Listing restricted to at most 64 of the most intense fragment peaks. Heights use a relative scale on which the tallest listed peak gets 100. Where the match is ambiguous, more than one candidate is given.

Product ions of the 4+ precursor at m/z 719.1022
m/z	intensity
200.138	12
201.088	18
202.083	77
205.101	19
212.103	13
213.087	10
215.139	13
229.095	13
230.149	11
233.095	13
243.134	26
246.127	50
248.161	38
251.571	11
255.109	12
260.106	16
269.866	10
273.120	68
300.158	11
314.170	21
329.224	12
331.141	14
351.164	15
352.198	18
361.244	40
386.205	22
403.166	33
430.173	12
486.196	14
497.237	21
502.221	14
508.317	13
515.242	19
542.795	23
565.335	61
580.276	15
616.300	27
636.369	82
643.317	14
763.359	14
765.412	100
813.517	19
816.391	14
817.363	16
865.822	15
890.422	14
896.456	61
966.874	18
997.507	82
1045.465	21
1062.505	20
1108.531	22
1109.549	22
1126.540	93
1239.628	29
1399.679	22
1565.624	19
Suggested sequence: NSALETFANNLEAVC[+57.0215]IETMEAGFLTK 0.99
Mods: carbamidomethylation on C15
Molecular formula: C124H197N31O43S2
Theoretical neutral mass: 2872.3623 Da
Intensity explained: 76%
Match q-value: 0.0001
Stretches of unproven order: N1-S2, A8-N10, L11-V14, T25-K26
What each peak is: 248.161 y2, 361.244 y3, 508.317 y4, 565.335 y5, 636.369 y6, 765.412 y7, 896.456 y8, 997.507 y9, 1126.540 y10, 1239.628 y11, 1399.679 y12, 202.083 b2, 273.120 b3, 386.205 b4, 515.242 b5, 616.300 b6, 763.359 b7, 1062.505 b10, 230.149 y2-H2O, 1108.531 y10-H2O, 255.109 b3-H2O, 497.237 b5-H2O, 816.391 b8-H2O, 817.363 b8-NH3, 1045.465 b10-NH3, 201.088 int EA, 205.101 int TM-CO, 215.139 int LT, 229.095 int NN, 233.095 int TM, 243.134 int LE, 260.106 int VC[+57.0215], 300.158 int EAV, 314.170 int ALE, 403.166 int C[+57.0215]IE

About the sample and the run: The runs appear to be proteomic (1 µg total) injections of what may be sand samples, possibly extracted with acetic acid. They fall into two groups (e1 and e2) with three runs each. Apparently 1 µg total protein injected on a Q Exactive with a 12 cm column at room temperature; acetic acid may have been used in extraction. The peptides result from digestion with trypsin. Fragmentation mode: HCD.